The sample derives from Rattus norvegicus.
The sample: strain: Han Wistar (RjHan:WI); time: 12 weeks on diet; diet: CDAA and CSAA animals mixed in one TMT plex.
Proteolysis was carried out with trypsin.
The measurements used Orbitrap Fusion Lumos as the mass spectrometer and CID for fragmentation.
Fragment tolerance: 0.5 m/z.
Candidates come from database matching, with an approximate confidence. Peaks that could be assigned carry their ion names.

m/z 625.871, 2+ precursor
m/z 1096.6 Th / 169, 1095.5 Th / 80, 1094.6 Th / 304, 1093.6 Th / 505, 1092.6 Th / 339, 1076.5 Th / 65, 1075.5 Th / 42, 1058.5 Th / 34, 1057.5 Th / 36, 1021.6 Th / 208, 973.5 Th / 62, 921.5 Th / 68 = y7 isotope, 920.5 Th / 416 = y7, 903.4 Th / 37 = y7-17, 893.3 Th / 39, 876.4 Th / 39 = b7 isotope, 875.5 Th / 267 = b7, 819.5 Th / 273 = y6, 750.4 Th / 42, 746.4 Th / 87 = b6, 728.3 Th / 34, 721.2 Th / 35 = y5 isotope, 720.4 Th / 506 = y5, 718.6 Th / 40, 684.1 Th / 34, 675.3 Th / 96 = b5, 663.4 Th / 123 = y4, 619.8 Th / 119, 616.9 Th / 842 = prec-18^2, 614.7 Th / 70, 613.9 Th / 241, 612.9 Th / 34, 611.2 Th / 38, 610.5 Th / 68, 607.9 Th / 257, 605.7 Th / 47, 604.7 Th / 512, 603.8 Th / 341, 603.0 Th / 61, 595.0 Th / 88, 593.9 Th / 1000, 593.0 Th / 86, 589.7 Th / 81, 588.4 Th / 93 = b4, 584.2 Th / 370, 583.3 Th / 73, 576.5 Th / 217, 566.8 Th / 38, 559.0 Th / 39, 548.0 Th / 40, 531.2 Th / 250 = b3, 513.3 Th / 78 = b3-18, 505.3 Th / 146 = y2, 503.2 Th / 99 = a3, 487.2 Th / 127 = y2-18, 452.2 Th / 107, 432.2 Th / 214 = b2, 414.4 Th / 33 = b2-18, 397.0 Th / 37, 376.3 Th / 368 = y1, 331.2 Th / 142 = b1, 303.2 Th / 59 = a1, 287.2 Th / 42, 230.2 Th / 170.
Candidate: [TMT6plex]-TTVGSAEK[TMT6plex]
Assignment confidence: high, 99%
Alternatives: none in contention
Modified residues: a TMT 6/10/11-plex tag on the N-terminus and a TMT 6/10/11-plex tag on K8
Molecular formula: C48[13C]8H97N11[15N]2O18
Protein match: Fatty acid synthase (Fasn, P12785)
Residues: 1691-1698
Organism: Rattus norvegicus
Termini: one end was not made by the enzyme
Order not shown by the fragments: none